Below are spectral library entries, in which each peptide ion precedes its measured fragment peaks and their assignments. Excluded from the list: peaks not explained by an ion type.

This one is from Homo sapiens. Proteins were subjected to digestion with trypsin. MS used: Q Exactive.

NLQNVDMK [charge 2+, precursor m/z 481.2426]
129.102:889 [y1-H2O+]
130.084:229 [y1-NH3+]
147.113:624 [y1+]
200.139:999 [a2+]
278.153:674 [y2+]
356.191:99 [b3+]
393.180:261 [y3+]
606.287:299 [y5+]
717.327:383 [y6-NH3+]
734.344:286 [y6+]
Confidence in the match: confident, 99%

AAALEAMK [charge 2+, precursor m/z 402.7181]
129.102:812 [y1-H2O+]
130.087:457 [y1-NH3+]
143.082:536 [b2+]
147.113:938 [y1+]
278.153:999 [y2+]
314.171:360 [internal ALE]
349.194:303 [y3+]
438.233:148 [b5-H2O+]
460.221:152 [y4-H2O+]
478.234:255 [y4+]
591.315:442 [y5+]
662.354:504 [y6+]
Confidence in the match: confident, 99%

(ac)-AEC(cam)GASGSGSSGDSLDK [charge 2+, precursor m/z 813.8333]
130.086:92 [y1-NH3+]
133.043:220 [imm. C(cam)]
147.111:169 [y1+]
216.096:39 [internal GAS]
218.059:79 [internal C(cam)G]
243.097:345 [b2+]
262.140:315 [y2+]
289.093:278 [internal C(cam)GA]
329.091:259 [internal EC(cam)G-H2O]
347.100:79 [internal EC(cam)G]
375.224:89 [y3+]
376.126:49 [internal C(cam)GAS]
403.131:120 [b3+]
418.140:42 [internal EC(cam)GA]
442.138:62 [b4-H2O+]
460.150:592 [b4+]
462.255:471 [y4+]
531.185:290 [b5+]
634.303:195 [y6+]
721.336:246 [y7+]
865.387:554 [y9+]
952.430:325 [y10+]
1009.441:911 [y11+]
1096.471:999 [y12+]
1224.533:267 [y14+]
Confidence in the match: confident, 99%